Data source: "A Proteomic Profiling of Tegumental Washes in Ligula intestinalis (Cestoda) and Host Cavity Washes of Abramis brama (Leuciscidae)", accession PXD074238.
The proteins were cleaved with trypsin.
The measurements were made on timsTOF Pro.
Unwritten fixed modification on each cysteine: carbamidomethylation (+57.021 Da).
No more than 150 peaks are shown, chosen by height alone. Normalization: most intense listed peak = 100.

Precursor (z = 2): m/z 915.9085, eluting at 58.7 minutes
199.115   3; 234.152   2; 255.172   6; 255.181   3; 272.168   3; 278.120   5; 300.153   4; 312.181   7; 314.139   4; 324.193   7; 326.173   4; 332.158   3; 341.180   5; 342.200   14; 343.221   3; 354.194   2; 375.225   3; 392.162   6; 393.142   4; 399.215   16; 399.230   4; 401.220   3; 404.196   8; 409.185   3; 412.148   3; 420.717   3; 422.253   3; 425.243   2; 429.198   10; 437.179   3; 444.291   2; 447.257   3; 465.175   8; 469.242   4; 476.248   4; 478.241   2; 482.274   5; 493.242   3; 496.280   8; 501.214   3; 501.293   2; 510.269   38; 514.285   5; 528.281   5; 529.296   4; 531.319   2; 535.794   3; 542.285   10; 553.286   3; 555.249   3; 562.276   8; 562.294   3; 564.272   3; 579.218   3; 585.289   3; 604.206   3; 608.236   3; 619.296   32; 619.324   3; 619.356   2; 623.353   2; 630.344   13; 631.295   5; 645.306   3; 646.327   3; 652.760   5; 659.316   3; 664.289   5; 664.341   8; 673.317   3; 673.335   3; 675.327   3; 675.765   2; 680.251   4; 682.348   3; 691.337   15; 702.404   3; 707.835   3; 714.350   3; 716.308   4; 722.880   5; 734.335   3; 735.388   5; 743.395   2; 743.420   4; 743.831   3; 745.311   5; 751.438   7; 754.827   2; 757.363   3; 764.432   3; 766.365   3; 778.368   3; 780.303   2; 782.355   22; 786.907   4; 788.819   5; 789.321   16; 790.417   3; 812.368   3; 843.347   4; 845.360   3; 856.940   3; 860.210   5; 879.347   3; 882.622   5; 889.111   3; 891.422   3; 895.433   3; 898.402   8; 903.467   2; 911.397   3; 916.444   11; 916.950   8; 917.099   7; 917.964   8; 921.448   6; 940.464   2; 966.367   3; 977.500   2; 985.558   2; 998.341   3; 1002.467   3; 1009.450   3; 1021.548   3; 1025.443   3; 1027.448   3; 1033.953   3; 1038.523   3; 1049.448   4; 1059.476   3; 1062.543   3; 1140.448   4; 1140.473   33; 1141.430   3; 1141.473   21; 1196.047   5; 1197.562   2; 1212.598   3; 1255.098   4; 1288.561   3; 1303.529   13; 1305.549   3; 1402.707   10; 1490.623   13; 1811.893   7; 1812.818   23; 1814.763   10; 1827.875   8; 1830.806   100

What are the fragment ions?
255.172 [b2], 312.181 [y2], 324.193 [b3-H2O], 342.200 [b3], 393.142 [internal YDN], 399.215 [y3], 437.179 [internal SWY], 465.175 [internal WYD], 510.269 [b4-H2O], 528.281 [b4], 562.276 [y4], 579.218 [internal WYDN], 619.296 [y5], 673.335 [b5-H2O], 691.337 [b5], 745.311 [y11++], 780.303 [y12-NH3++], 782.355 [y6], 788.819 [y12++], 845.360 [y13++], 911.397 [y7], 1025.443 [y8], 1049.448 [b8], 1140.473 [y9], 1141.473 [y9 13C], 1303.529 [y10], 1830.806 [parent]

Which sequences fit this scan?
(fo)-LISWYDNEYGYSHR, 90%